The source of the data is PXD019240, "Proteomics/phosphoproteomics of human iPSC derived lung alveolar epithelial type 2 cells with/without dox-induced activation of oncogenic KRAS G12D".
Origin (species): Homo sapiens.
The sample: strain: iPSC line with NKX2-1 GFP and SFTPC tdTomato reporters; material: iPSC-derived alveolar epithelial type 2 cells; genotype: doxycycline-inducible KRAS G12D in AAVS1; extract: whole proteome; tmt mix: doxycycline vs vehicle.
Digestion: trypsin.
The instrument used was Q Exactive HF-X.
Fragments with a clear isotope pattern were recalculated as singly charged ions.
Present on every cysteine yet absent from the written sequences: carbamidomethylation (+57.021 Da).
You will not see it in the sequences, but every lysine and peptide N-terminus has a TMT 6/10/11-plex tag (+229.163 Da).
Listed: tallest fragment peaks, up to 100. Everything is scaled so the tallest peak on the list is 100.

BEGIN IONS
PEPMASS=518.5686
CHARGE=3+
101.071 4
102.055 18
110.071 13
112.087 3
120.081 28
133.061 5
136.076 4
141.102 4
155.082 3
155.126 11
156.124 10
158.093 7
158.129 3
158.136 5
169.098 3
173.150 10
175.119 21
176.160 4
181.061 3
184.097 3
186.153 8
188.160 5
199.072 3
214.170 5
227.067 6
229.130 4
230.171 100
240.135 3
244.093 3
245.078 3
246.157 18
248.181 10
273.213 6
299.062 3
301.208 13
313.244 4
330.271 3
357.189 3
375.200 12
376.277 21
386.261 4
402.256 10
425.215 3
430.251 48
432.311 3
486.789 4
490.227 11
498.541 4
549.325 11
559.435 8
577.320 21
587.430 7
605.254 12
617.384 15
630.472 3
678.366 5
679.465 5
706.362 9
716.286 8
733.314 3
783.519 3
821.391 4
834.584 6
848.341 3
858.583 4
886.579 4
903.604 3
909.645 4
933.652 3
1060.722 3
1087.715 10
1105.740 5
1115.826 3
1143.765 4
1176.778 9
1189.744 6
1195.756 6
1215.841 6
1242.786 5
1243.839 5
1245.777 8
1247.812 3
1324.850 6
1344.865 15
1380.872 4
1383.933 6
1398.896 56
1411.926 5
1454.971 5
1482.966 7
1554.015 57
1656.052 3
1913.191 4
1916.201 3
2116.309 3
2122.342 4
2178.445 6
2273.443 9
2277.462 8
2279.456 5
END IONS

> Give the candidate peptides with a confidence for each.
1) AEFEDQDDEAR [near certain]

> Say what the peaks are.
101.071 immonium Q | 102.055 immonium E | 112.087 immonium R-NH3 | 120.081 immonium F | 158.093 y1-NH3 | 175.119 y1 | 229.130 y2-NH3 | 230.171 whole tag | 246.157 y2 | 273.213 a1 | 301.208 b1 | 357.189 y3-H2O | 375.200 y3 | 402.256 a2 | 430.251 b2 | 490.227 y4 | 549.325 a3 | 577.320 b3 | 605.254 y5 | 678.366 a4 | 706.362 b4 | 716.286 y6-NH3 | 733.314 y6 | 821.391 b5 | 848.341 y7

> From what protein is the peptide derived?
Ribosome biogenesis protein BMS1 homolog (BMS1, Q14692), residues 864 to 874.

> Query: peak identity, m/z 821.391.
Identity of m/z 821.391: b5 - the first 5 residues (AEFED), charge 1+.

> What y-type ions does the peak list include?
y1, y2, y3, y4, y5, y6 and y7.